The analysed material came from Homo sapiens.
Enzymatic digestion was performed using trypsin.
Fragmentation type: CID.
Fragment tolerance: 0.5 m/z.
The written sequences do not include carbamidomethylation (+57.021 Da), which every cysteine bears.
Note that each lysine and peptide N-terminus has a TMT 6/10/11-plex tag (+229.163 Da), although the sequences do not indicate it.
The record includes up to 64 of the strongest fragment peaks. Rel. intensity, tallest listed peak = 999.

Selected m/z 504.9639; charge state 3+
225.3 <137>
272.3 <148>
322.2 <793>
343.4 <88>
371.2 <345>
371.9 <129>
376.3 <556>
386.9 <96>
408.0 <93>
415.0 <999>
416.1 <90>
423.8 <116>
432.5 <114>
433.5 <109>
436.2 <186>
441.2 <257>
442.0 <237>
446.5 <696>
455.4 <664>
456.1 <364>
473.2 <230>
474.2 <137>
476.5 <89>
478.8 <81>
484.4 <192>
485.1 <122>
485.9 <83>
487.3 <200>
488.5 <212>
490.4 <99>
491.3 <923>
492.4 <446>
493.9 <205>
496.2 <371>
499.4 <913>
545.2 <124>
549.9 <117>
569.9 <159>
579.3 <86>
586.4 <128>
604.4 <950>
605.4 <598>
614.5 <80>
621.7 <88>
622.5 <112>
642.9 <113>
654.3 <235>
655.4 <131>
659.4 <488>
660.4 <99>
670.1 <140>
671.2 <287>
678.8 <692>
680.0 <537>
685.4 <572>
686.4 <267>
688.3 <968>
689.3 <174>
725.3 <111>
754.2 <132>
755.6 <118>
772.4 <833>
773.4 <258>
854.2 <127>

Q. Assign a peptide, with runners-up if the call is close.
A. IVNESHLDK
Posterior probability: 99%
Next best: none

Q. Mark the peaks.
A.
b4++	343.4
y4++	371.2
y1	376.3
b5++	386.9
y5++	415.0
b6++	455.4
y2	491.3
y3	604.4
b4	685.4
b4 13C	686.4
b5	772.4
b5 13C	773.4

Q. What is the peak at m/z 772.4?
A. m/z 772.4, ion b5, the first 5 residues (IVNES), charge 1+.

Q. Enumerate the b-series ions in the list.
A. b4, b5 and b6.

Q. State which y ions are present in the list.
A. y1, y2, y3, y4 and y5.

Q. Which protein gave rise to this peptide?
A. Centriolar coiled-coil protein of 110 kDa (CCP110, O43303), residues 255 to 263.